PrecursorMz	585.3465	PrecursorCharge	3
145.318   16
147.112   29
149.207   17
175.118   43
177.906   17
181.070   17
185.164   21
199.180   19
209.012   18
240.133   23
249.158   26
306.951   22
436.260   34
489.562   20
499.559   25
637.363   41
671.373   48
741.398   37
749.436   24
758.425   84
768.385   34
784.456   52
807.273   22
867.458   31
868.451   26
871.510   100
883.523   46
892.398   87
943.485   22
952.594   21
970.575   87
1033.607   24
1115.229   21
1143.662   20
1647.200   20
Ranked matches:
1. KQVDSLIVINNNKLR (confidence 0.90)
Mods: none; Molecular formula: C76H136N24O23; Calculated mass: 1753.0210 Da; Precursor mass error: -1.9 ppm; Bond coverage: 6 of 14; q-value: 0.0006; From protein: Cell division protein FtsZ (ftsZ, A5FIX1); Location: 165-179; Order taken from the database: K1-Q2, V3-L6, N10-L14
Peak identities: y7 = 871.510 | y8 = 970.575 | y6 = 758.425 | b7 = 784.456 | b6 = 671.373 | b8 = 883.523 | y1 = 175.118 | y6-NH3 = 741.398 | y7 2+ = 436.260 | y13 2+ = 749.436 | b2-NH3 = 240.133

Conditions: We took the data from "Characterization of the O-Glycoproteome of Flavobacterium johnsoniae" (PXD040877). Source species: Flavobacterium johnsoniae UW101. Sample details: strain: UW101; extract: SDS-PAGE gel bands, trypsin digest. The peptides result from digestion with trypsin. Acquired on Orbitrap Fusion Lumos.